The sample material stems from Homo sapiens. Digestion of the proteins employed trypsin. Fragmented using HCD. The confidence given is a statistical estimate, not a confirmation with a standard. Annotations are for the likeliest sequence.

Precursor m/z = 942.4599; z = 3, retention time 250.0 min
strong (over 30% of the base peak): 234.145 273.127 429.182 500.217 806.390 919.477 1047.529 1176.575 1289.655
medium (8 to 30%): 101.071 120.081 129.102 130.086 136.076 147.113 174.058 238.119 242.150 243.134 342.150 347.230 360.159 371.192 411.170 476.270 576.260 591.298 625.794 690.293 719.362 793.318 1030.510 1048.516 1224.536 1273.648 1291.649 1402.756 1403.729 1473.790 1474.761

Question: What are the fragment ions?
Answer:
mz,ion
147.113,y1+ +K
234.145,y2+ +S
347.230,y3+ +L
476.270,y4+ +E
591.298,y5+ +D
719.362,y6+ +Q
806.390,y7+ +S
919.477,y8+ +L
1047.529,y9+ +Q
1176.575,y10+ +E
1289.655,y11+ +L
1402.756,y12+ +L
1473.790,y13+ +A
174.058,b1+ +[Acetyl]-M
273.127,b2+ +V
360.159,b3+ +S
793.318,b7+
1224.536,b11+
129.102,y1-H2O+
130.086,y1-NH3+
1030.510,y9-NH3+
342.150,b3-H2O+
429.182,b4-H2O+
500.217,b5-H2O+
242.150,int(LQ)
243.134,int(LE)
371.192,int(LEQ)
101.071,imm. Q
120.081,imm. F

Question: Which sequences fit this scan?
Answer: [Acetyl]-MVSSAQM[Oxidation]GFNLQALLEQLSQDELSK
Est. probability: 0.99